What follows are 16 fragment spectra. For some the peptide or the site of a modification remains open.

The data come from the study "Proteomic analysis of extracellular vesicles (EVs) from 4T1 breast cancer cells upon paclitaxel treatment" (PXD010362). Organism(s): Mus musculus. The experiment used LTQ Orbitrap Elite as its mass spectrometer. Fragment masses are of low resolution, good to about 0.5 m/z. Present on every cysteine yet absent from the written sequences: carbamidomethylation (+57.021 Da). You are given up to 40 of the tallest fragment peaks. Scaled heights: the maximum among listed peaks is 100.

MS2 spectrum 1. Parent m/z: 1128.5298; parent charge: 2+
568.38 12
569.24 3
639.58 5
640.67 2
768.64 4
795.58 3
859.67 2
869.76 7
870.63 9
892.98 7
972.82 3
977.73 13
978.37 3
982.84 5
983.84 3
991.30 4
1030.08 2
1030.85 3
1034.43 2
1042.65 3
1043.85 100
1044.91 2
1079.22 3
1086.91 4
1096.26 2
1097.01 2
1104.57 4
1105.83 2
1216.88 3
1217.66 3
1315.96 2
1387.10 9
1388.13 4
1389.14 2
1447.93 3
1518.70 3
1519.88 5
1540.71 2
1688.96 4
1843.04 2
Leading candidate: unknown

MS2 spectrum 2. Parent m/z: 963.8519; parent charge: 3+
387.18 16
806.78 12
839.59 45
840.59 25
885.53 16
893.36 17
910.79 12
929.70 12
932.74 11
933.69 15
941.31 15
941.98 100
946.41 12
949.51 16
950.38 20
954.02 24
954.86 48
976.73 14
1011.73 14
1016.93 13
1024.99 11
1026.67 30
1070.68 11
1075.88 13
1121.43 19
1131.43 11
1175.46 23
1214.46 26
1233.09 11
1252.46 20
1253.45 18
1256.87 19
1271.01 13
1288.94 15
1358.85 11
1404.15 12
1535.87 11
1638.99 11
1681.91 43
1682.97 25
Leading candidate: unassigned

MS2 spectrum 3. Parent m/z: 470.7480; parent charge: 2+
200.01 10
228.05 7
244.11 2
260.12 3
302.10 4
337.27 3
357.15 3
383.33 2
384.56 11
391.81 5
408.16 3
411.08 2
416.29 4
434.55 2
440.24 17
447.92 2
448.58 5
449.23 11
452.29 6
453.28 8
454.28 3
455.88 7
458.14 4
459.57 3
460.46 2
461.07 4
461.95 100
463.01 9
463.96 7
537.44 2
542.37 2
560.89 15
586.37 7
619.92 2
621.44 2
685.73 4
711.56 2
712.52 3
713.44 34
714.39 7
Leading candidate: not identified

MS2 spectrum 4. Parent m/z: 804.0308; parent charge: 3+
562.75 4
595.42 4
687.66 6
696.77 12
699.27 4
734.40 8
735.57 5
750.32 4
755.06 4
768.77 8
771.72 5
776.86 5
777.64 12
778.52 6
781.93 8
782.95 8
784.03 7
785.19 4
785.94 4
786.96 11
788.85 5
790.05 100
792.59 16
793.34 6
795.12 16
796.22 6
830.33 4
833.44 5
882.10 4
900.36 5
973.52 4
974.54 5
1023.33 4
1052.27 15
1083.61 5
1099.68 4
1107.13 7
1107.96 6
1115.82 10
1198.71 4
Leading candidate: unidentified

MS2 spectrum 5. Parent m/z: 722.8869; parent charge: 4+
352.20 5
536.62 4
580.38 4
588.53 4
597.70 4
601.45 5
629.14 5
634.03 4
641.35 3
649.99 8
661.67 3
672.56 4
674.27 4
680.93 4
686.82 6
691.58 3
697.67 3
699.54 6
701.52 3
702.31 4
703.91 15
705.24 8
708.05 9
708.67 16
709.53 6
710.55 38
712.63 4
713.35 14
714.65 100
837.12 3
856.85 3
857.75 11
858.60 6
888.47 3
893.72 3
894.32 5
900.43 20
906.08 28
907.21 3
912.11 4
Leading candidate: no peptide assigned

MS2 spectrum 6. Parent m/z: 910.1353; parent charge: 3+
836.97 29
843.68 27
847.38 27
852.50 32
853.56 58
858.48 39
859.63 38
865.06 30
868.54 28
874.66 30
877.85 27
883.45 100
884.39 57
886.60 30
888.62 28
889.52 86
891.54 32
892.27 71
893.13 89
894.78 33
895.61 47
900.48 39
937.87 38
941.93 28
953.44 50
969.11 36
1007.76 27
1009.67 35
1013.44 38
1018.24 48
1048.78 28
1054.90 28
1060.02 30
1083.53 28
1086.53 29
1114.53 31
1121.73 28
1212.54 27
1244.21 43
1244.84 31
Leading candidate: unknown

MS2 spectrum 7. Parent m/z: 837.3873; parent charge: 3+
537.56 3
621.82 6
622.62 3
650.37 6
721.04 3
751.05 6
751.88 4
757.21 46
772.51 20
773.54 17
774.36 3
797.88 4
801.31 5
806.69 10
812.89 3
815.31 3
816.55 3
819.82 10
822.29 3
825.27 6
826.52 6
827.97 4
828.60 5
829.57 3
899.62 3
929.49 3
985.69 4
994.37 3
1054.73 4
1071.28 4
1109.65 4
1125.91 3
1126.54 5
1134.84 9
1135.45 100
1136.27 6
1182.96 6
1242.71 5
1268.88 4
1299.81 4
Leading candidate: unknown

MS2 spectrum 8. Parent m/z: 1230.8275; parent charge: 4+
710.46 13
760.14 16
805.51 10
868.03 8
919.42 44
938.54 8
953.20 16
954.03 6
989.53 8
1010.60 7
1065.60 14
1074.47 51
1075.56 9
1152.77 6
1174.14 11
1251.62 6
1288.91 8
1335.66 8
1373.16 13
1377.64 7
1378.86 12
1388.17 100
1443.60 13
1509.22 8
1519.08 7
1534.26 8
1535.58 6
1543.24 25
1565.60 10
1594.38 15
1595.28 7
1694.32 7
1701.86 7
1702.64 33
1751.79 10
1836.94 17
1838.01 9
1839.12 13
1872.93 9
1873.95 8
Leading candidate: no peptide assigned

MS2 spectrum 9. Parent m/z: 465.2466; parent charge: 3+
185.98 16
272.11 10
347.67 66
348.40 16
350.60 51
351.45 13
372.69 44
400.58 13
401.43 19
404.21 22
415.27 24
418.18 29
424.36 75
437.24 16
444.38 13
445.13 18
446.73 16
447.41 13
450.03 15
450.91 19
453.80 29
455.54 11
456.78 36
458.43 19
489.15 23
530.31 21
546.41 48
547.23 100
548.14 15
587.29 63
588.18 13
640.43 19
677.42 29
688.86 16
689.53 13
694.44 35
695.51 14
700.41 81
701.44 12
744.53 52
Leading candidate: not identified

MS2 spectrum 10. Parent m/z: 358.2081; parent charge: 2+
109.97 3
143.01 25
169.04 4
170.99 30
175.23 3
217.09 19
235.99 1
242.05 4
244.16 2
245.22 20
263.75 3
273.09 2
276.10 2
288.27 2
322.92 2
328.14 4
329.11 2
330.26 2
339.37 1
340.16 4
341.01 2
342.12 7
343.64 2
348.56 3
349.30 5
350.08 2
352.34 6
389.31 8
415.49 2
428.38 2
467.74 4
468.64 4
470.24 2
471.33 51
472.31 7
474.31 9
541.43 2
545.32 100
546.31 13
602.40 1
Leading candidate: no reliable match

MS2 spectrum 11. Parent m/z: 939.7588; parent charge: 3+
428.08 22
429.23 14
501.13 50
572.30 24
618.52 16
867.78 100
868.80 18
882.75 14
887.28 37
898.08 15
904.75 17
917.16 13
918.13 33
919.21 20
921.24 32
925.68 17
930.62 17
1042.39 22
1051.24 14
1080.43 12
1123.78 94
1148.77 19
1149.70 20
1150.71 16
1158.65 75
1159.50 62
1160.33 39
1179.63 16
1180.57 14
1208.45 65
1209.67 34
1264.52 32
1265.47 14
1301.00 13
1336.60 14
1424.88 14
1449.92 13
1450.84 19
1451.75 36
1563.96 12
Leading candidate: unidentified

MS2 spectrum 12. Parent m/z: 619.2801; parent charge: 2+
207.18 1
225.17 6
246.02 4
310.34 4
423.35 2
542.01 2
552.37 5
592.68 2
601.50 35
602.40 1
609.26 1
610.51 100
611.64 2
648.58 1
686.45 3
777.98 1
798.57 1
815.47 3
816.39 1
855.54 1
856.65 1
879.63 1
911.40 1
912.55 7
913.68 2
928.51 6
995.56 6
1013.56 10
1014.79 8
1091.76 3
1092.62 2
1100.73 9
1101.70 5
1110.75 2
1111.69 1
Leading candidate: no confident match

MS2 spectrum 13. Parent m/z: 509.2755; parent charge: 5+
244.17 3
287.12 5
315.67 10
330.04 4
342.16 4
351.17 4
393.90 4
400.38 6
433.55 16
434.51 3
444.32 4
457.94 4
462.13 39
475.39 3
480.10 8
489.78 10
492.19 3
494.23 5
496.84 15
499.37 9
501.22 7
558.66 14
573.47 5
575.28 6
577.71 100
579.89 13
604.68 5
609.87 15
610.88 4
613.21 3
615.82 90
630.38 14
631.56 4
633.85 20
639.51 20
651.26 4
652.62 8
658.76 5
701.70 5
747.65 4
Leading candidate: not identified

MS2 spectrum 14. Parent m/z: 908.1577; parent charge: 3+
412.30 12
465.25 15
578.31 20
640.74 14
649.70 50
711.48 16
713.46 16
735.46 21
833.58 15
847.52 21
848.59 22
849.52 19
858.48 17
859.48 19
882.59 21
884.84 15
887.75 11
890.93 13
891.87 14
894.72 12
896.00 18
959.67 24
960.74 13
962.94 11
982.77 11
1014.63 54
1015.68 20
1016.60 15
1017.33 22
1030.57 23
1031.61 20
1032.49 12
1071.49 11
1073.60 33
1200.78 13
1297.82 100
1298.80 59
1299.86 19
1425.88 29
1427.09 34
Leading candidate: unidentified

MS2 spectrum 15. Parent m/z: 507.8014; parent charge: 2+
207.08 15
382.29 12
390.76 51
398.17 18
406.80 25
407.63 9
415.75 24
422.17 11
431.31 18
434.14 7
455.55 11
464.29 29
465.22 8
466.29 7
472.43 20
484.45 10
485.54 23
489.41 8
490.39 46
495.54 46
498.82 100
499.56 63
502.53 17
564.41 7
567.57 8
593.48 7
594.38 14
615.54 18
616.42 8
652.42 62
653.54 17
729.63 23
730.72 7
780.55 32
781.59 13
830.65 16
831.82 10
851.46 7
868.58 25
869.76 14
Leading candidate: none found

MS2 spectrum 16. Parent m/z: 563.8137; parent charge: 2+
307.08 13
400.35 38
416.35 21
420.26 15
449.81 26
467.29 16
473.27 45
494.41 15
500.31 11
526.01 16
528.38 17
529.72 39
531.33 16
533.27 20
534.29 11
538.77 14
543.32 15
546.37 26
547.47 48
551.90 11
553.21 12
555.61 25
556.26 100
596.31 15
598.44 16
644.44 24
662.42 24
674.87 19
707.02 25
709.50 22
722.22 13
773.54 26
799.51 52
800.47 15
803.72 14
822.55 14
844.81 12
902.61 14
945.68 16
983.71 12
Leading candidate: unassigned